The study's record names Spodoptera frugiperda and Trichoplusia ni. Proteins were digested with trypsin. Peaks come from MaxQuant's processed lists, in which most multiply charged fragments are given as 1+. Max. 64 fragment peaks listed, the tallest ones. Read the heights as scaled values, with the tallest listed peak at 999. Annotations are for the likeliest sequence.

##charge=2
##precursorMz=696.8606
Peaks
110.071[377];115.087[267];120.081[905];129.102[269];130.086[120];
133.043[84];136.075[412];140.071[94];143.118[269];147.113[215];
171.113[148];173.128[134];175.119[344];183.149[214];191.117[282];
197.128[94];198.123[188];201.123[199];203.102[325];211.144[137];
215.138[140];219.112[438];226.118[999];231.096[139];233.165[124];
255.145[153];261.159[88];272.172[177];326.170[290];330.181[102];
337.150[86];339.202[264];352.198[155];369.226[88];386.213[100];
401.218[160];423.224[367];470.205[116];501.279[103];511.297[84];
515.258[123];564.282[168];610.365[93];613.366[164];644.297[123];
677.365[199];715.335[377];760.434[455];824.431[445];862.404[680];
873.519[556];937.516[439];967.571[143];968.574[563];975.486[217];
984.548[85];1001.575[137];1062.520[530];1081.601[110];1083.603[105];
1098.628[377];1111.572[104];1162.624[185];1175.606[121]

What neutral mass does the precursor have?
Using (m/z − 1.00728) × 2, the mass is 1391.707 Da.

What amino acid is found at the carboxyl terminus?
Arginine, R.

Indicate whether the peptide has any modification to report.
Yes, report oxidation on M9.

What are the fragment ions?
120.081  imm. F
175.119  y1
203.102  a2
231.096  b2
330.181  y5-18^2
339.202  internal PQL
564.282  y4
613.366  y5-64
677.365  y5
760.434  y6-64
824.431  y6
873.519  y7-64
937.516  y7
1001.575  y8-64
1098.628  y9-64
1162.624  y9

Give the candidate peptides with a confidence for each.
TEPQLFLEM(+15.99)LR - 99%

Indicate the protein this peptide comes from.
Phosphorylase b kinase regulatory subunit (LOC118263639, A0A9R0E977, Spodoptera frugiperda), residues 940 to 950; the same sequence is also encoded elsewhere (other genes: 1).

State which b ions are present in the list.
b2.

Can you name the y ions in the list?
y1, y4, y5, y6, y7 and y9.

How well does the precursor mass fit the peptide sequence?
The expected m/z is 696.8632, making the error -3.8 ppm.